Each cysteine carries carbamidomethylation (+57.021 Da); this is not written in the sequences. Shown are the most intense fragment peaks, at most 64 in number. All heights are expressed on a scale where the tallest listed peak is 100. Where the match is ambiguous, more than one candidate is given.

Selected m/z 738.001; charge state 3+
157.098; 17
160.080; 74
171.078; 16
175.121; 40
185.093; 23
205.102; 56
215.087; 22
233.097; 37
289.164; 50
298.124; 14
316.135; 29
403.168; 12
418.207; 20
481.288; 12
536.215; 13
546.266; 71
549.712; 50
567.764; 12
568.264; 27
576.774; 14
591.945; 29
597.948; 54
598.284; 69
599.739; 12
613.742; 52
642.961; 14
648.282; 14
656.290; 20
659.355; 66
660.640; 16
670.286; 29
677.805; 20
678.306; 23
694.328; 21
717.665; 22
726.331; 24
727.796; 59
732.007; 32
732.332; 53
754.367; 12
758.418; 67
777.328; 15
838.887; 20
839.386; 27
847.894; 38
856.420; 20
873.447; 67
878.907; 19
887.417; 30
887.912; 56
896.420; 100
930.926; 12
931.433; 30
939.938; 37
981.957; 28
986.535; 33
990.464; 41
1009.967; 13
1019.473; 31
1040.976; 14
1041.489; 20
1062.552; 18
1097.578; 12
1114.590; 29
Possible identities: {"MTTSPPKDSDQLDVIQENR, carrying a calcium ion in place of two protons (+37.947 Da) at an undetermined site": "90%"}
Precursor neutral mass: 2210.981 Da
Identified fragments: internal SP-CO 157.098; y1 175.121; internal SP 185.093; a2 205.102; b2-H2O 215.087; b2 233.097; y2 289.164; b3-H2O 316.135; b4-H2O 403.168; y3 418.207; y4 546.266; b10^2 549.712; b11^2 613.742; y5 659.355; y17^3 660.640; b12^2 670.286; y11^2 677.805; y11^2 13C 678.306; y18^3 694.328; b13^2 727.796; prec-H2O^3 732.007; prec-NH3^3 732.332; y6 758.418; b14^2 777.328; y14-H2O^2 838.887; y14-NH3^2 839.386; y14^2 847.894; y7-NH3 856.420; y7 873.447; y15-H2O^2 887.417; y15-NH3^2 887.912; y15^2 896.420; y16-H2O^2 930.926; y16-NH3^2 931.433; y16^2 939.938; y17-NH3^2 981.957; y8 986.535; y17^2 990.464; y18^2 1040.976; y9-NH3 1097.578; y9 1114.590

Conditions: Proteins were cut into peptides with trypsin. The mass spectrometer used was Orbitrap Exploris 480, with HCD as the fragmentation method.